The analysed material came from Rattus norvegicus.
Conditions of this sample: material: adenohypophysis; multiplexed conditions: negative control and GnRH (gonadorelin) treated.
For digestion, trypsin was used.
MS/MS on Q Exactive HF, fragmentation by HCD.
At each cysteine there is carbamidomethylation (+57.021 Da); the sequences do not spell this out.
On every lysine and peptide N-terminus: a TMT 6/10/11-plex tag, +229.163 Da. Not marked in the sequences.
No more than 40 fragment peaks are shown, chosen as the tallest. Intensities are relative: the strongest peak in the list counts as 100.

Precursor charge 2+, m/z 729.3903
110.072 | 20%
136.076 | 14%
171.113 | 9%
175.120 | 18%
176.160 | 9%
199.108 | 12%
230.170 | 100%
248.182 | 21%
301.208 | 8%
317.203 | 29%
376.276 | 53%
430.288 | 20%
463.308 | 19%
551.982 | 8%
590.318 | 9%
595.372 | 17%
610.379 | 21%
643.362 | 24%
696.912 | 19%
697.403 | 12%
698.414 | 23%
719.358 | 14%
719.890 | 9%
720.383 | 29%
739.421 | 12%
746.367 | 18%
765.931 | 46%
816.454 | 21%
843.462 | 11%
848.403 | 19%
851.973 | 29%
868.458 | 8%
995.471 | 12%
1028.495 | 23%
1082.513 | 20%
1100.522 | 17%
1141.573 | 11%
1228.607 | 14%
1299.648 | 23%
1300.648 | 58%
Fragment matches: 230.17 [intact tag], 376.28 [y(1)], 317.20 [b(1)], 720.38 [precursor-H2O++], 1028.50 [y(6)], 610.38 [y(3)], 430.29 [b(2)], 1082.51 [b(7)], 848.40 [b(5)], 463.31 [y(2)], 719.36 [b(4)], 995.47 [b(6)], 739.42 [y(4)], 1141.57 [y(7)], 590.32 [b(3)], 868.46 [y(5)]
Plausible peptides:
1. SICEEFSK (0.99)
Calculated mass: 1456.7638 Da
Precursor mass error: +1.6 ppm
Matched intensity: 46%
Cleavages seen: 7 of 7
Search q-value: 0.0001
Precursor neutral mass: 1456.766 Da